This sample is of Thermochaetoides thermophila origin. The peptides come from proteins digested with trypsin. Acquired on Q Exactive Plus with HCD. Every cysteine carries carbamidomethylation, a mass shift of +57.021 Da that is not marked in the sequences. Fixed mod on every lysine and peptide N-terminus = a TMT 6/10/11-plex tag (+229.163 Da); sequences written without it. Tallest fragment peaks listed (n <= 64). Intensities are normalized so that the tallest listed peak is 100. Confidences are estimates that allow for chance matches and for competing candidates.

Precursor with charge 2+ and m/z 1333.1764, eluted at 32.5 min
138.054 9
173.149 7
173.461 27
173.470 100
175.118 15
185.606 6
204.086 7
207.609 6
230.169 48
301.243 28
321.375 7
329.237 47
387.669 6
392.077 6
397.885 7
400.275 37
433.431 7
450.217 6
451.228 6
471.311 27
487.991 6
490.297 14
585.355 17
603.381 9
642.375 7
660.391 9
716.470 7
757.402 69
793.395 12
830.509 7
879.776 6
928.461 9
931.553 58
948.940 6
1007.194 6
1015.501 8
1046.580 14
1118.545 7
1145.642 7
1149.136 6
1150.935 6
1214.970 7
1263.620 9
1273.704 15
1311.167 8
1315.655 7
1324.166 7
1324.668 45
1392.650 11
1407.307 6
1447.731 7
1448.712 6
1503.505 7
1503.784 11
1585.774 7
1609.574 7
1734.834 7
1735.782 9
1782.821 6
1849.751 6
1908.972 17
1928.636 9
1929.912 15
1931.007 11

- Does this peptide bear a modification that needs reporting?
  Yes: deamidation on N6.

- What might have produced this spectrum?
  {"VAANGN(+0.98)GNSFTEQVDTNIITLTR": "very strong"}

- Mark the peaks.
    757.402 b_6
  931.553 y_8
  230.169 whole tag
  329.237 b_1
  1324.668 precursor-17^2
  400.275 b_2
  301.243 a_1
  471.311 b_3
  585.355 b_4
  1908.972 y_17
  175.118 y_1
  1273.704 y_11
  490.297 y_4
  1046.580 y_9
  1392.650 b_12
  1503.784 y_13
  928.461 b_8
  603.381 y_5
  1263.620 b_11
  1015.501 b_9
  830.509 y_7
  1324.166 precursor-18^2
  1145.642 y_10
  716.470 y_6
  642.375 b_5

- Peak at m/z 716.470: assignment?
  It is y_6 at m/z 716.470: the last 6 residues (IITLTR), charge 1+.